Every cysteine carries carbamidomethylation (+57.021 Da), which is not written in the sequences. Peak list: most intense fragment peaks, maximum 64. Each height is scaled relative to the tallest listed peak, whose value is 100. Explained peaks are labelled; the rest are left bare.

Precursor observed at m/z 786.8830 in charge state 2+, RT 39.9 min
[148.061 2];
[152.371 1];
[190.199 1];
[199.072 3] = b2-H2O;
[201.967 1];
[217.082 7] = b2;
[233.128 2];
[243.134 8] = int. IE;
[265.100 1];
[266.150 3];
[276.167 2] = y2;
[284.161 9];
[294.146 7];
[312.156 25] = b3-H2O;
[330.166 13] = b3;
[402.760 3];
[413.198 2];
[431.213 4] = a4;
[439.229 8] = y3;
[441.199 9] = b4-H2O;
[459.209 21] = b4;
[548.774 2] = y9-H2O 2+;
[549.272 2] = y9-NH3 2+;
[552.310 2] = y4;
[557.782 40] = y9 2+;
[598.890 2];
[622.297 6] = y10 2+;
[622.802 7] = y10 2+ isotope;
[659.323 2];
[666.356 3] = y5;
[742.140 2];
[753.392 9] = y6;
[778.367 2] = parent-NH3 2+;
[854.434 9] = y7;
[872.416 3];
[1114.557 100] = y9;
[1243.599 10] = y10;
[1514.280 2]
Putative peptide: ESIEPYTSNIYTR, 99%
Molecular formula: C69H105N17O25
Calculated monoisotopic mass: 1571.7468 Da
Explained intensity: 88%
Bonds covered: 9 of 12
Source protein: Ribonucleoside-diphosphate reductase large subunit (RRM1, P23921)
Taxon: Homo sapiens
Observed mass: 1571.751 Da
Residues whose order the peaks leave open: E1-S2, P5-Y6, T12-R13

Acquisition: Species of origin: Homo sapiens. Note that fragmentation was by HCD.